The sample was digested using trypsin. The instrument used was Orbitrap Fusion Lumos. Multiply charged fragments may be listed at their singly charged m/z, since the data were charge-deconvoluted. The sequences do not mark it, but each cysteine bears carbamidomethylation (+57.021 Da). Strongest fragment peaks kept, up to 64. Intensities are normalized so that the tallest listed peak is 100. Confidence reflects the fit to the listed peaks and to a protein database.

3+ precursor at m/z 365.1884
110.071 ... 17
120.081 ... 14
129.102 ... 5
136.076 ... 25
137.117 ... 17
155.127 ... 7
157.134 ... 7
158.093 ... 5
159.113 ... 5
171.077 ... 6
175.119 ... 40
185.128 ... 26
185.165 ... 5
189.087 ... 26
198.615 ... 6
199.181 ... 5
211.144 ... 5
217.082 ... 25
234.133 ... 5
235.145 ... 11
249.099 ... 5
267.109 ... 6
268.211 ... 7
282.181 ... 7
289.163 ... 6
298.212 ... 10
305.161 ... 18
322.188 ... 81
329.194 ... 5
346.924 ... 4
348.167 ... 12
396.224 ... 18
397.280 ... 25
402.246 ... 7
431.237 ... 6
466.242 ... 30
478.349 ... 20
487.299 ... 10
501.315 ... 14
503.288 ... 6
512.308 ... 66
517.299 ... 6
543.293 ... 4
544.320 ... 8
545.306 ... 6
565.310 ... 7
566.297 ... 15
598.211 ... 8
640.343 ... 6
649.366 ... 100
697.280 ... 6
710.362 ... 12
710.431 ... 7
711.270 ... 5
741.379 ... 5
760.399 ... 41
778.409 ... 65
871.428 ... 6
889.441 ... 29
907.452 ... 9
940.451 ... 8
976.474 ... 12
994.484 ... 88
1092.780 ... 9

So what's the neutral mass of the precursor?
Neutral mass: 1092.543 Da; formula: (m/z − 1.00728) × 3.

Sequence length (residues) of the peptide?
Its length is 9 residues.

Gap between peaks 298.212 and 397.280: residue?
The spacing of 99.068 matches valine (V), whose residue mass is 99.068.

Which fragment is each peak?
| m/z | ion |
|---|---|
| 110.071 | Imm-H |
| 159.113 | a2 |
| 185.128 | y1 |
| 189.087 | int(SE-CO) |
| 217.082 | int(SE) |
| 249.099 | int(EH-H2O) |
| 267.109 | int(EH) |
| 298.212 | y2 |
| 397.280 | y3 |
| 512.308 | y4 |
| 649.366 | y5 |
| 697.280 | b6 |
| 760.399 | y6-H2O |
| 778.409 | y6 |
| 889.441 | y7-H2O |
| 907.452 | y7 |
| 976.474 | y8-H2O |
| 994.484 | y8 |

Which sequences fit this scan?
VSEEHDVLR(+10.01)
Match probability: 99%
Other candidates: none in contention

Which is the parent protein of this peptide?
Hematopoietic lineage cell-specific protein (HCLS1, P14317), residues 61 to 69.

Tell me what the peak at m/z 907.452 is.
You are looking at y7 at m/z 907.452, which corresponds to the last 7 residues (EEHDVLR), charge 1+.

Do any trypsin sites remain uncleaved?
No site was missed.